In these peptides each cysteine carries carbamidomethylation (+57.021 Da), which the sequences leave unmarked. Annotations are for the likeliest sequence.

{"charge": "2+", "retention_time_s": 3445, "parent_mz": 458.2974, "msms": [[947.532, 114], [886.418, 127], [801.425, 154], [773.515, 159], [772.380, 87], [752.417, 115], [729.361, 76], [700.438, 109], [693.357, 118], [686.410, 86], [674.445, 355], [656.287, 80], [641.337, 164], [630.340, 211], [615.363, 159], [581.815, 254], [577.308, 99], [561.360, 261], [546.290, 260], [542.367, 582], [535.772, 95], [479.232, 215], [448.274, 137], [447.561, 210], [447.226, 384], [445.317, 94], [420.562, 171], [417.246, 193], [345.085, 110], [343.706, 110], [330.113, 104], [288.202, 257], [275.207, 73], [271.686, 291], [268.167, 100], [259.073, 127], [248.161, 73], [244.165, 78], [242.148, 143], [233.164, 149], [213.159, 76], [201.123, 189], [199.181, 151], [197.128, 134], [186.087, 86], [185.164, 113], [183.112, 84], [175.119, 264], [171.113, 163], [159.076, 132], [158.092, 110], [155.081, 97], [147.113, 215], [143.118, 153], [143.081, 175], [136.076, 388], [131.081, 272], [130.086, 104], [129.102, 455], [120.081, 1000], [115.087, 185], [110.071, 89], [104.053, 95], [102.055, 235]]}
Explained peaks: 147.113: y1, 248.161: y2, 448.274: y4, 561.360: y5, 674.445: y6, 773.515: y7, 143.081: b2, 242.148: b3, 129.102: y1-H2O, 130.086: y1-NH3, 115.087: a2
Ranking:
1. AAVLLTVTK - confident, 99%
Modifications: none; Chemical formula: C42H78N10O12; Monoisotopic mass: 914.5801 Da; Error: +0.2 ppm; Neutral mass: 914.580 Da; Order not fixed by the main ion series: T6-V7
Probable second peptide in the scan: SAFLANMSHEIR (3+, m/z 459.23): 159.076: b2, 175.119: y1, 288.202: y2, 417.246: y3, 641.337: y5, 772.380: y6, 886.418: y7

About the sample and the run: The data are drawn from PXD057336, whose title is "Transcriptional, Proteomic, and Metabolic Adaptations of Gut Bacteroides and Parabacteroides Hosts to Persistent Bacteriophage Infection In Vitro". Protein cleavage by trypsin. MS instrument: Orbitrap Exploris 480 | fragmentation: HCD.